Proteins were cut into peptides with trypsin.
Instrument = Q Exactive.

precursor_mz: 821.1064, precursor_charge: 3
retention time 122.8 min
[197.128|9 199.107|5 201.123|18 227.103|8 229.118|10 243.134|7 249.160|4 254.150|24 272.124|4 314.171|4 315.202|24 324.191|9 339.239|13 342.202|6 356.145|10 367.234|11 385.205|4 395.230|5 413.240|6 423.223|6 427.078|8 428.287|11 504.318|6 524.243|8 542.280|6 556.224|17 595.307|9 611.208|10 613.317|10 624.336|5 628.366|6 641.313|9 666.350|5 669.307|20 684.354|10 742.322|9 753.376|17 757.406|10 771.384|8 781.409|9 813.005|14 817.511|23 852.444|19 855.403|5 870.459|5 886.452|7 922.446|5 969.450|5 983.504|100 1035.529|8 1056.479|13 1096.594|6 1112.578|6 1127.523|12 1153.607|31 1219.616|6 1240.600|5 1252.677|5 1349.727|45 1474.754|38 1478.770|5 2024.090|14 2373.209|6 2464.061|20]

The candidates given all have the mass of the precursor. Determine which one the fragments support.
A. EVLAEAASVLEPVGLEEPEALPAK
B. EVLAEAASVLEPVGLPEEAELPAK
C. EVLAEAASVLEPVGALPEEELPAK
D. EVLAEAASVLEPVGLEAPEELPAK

B, sequence EVLAEAASVLEPVGLPEEAELPAK. Matching b and y ions: 18 for A, 20 for B, 16 for C and 17 for D.

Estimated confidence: confident, 99%
Assignments: int(PV) 197.128, int(EP-CO) 199.107, a2 201.123, int(EP) 227.103, b2 229.118, int(LE) 243.134, int(PVG) 254.150, int(AEA) 272.124, int(LAE) 314.171, y3 315.202, b3-H2O 324.191, b3 342.202, int(PEE) 356.145, int(PVGL) 367.234, int(LAEA) 385.205, b4-H2O 395.230, b4 413.240, y4 428.287, b5 542.280, int(PEEAE) 556.224, b6-H2O 595.307, b6 613.317, y6 628.366, b7-H2O 666.350, int(PEEAEL) 669.307, b7 684.354, b8-H2O 753.376, y7 757.406, b8 771.384, b9-H2O 852.444, b9 870.459, y8 886.452, y9 983.504, y10 1096.594, b11 1112.578, y11 1153.607, y12 1252.677, y13 1349.727, y14 1478.770
Likely interfering peptide: IYKVPSTETEALASNLMGMFEK (3+, m/z 820.41): y3 423.223, b4 504.318, y6 742.322, y7 855.403, y8 969.450, y9 1056.479, y10 1127.523, b11 1219.616, y11 1240.600